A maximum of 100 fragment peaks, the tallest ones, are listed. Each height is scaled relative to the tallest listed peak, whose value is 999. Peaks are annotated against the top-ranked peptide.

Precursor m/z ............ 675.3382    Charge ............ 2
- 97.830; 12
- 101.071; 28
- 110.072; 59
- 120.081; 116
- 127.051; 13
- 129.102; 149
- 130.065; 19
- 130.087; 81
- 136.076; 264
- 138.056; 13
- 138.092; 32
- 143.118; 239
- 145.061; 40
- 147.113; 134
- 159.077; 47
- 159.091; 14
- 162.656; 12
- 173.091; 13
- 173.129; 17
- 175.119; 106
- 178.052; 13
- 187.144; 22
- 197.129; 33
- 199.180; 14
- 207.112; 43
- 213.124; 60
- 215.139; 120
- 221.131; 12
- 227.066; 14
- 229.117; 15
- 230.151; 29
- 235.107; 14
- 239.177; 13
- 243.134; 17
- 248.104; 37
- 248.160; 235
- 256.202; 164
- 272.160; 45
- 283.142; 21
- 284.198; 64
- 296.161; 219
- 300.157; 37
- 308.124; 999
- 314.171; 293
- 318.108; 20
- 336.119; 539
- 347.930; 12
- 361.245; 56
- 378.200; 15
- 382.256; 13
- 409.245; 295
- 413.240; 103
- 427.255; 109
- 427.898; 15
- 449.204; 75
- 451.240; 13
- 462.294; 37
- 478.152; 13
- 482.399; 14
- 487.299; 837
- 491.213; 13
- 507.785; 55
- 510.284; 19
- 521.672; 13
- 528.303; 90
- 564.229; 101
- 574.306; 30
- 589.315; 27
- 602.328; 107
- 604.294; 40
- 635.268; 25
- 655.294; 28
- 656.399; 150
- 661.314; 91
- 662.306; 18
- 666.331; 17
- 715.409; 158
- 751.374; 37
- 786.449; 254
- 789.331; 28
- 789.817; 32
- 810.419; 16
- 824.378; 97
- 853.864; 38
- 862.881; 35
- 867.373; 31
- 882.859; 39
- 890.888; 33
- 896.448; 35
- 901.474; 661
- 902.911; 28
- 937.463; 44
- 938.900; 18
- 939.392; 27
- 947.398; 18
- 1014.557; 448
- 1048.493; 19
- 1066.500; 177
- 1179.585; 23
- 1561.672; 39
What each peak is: 175.119 [y1 +R], 487.299 [y4 +PSK], 602.328 [y5 +D], 715.409 [y6 +L], 786.449 [y7 +A], 901.474 [y8 +D], 451.240 [y8++], 1014.557 [y9 +I], 507.785 [y9++], 589.315 [y10++ +Y], 336.119 [b2 +D[+57.0215]Y], 449.204 [b3 +I], 564.229 [b4 +D], 635.268 [b5 +A], 318.108 [b2-H2O], 145.061 [a1], 308.124 [a2], 666.331 [precursor-H2O++], 229.117 [ID internal], 300.157 [IDA internal], 413.240 [IDAL internal], 136.076 [Imm-Y]
Match: D[+57.0215]YIDALDPSKR, moderate, 75% / [+57.0215]-DYIDALDPSKR, very low, 15%
Same sequence; the site is what is uncertain.
Protein match: Carboxyl-terminal processing protease (SAMN05444388_101511, A0A1M5GQG6)
Location: 75-85
Species: Flavobacterium johnsoniae

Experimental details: Species of origin: Flavobacterium johnsoniae. Conditions of this sample: strain: CJ1827 (streptomycin-resistant derivative of ATCC 17061); material: cell lysate; medium: Casitone Yeast Extract (CYE); extract: anti-GFP co-immunoprecipitation after DSSO cross-linking. The proteins had been digested by trypsin. Spectrometer: Q Exactive Plus. The peak lists were processed by MaxQuant, which moves fragments of known charge to their 1+ m/z.